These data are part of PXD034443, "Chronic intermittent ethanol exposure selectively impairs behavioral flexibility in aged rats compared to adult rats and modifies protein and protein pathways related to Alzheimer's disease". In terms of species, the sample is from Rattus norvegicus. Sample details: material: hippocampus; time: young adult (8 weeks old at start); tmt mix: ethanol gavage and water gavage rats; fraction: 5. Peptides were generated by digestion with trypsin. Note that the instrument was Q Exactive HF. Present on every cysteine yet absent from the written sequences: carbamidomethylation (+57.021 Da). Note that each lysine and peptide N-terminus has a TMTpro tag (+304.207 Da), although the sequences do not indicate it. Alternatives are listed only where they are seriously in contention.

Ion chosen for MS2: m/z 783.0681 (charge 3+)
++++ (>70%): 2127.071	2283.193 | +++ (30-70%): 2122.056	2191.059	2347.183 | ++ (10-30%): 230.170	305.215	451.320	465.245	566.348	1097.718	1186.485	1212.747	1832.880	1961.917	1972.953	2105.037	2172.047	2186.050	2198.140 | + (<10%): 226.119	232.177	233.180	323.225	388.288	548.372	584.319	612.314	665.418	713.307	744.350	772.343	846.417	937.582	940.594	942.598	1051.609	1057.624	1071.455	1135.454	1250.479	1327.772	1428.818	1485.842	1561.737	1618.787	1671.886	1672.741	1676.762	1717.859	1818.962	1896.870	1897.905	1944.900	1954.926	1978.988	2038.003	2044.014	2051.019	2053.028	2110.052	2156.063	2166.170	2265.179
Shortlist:
1) CFCM[Oxidation]TDDKVDK, very strong, 99%
Modified residues: oxidation on M4 | Molecular formula: C81[13C]21H166N18[15N]6O31S3 | Calculated mass: 2346.1840 Da | Mass error: -0.6 ppm | Matched intensity: 28%
Peak identities: tag ion at 305.215 | y1 at 451.320 | b1 at 465.245 | y2 at 566.348 | a2 at 584.319 | b2 at 612.314 | y3 at 665.418 | a3 at 744.350 | b3 at 772.343 | b6-CH4SO at 1071.455 | y4 at 1097.718 | b6 at 1135.454 | b7-CH4SO at 1186.485 | y5 at 1212.747 | b7 at 1250.479 | y6 at 1327.772 | y7 at 1428.818 | b8-CH4SO at 1618.787 | y9-CH4SO at 1671.886 | b9-CH4SO at 1717.859 | y10-CH4SO at 1818.962 | b10-CH4SO at 1832.880 | b10 at 1896.870 | prec at 2347.183